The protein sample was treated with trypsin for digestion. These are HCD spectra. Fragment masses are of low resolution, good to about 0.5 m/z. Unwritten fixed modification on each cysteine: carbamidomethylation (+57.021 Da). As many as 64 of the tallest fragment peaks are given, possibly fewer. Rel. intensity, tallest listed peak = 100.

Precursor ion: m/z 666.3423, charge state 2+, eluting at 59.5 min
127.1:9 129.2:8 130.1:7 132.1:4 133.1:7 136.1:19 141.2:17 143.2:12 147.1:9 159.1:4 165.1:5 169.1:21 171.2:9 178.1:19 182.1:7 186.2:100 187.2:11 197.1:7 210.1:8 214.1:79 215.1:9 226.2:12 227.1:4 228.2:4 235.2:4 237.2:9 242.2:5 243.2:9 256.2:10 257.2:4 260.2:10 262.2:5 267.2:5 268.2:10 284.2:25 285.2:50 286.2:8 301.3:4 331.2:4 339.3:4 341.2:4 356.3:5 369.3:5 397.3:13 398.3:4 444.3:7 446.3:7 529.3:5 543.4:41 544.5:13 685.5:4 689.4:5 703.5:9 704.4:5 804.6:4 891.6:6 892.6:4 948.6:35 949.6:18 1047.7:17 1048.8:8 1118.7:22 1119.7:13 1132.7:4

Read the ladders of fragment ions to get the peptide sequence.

The precursor m/z of 666.3423 at charge 2+ translates to a neutral mass of 1330.670 Da.

From a start of water plus a proton (19.018), the y ions read from the C-terminal end:
y1 147.1: +128.1 = K/Q
y2 260.2: +113.1 = L/I
y3 446.3: +186.1 = W
y4 543.4: +97.1 = P
y5 703.5: +160.1 = C(+57.02)
y6 804.6: +101.1 = T
y7 891.6: +87.0 = S
y8 948.6: +57.0 = G
y9 1047.7: +99.1 = V
y10 1118.7: +71.0 = A
Intact peptide (MH+) less the final y ion: 213.0 = a gap that may be G + R, or N + V (this step gives no order)

From a start of one proton (1.007), the b ions read from the N-terminal end:
b2 214.1: +213.1 = a gap that may be G + R, or N + V (this step gives no order)
b3 285.2: +71.1 = A

Result: {213.1}AVGSTCPWL(K/Q), incomplete where a mass is shown. Any L could be I.

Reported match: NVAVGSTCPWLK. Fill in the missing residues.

213.1 Da is NV, whose residues add up to 213.111.
The whole peptide comes to 1330.670 Da, against 1330.670 measured.

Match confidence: high
Interpreted peaks:
m/z 129.2: y_1-H2O
m/z 147.1: y_1
m/z 159.1: W immonium
m/z 186.2: a_2
m/z 197.1: b_2-NH3
m/z 214.1: b_2
m/z 242.2: y_2-H2O
m/z 243.2: y_2-NH3
m/z 260.2: y_2
m/z 267.2: b_3-H2O
m/z 268.2: b_3-NH3
m/z 285.2: b_3
m/z 356.3: a_4
m/z 446.3: y_3
m/z 543.4: y_4
m/z 544.5: y_4 M+1
m/z 685.5: y_5-H2O
m/z 703.5: y_5
m/z 704.4: y_5 M+1
m/z 804.6: y_6
m/z 891.6: y_7
m/z 892.6: y_7 M+1
m/z 948.6: y_8
m/z 949.6: y_8 M+1
m/z 1047.7: y_9
m/z 1048.8: y_9 M+1
m/z 1118.7: y_10
m/z 1119.7: y_10 M+1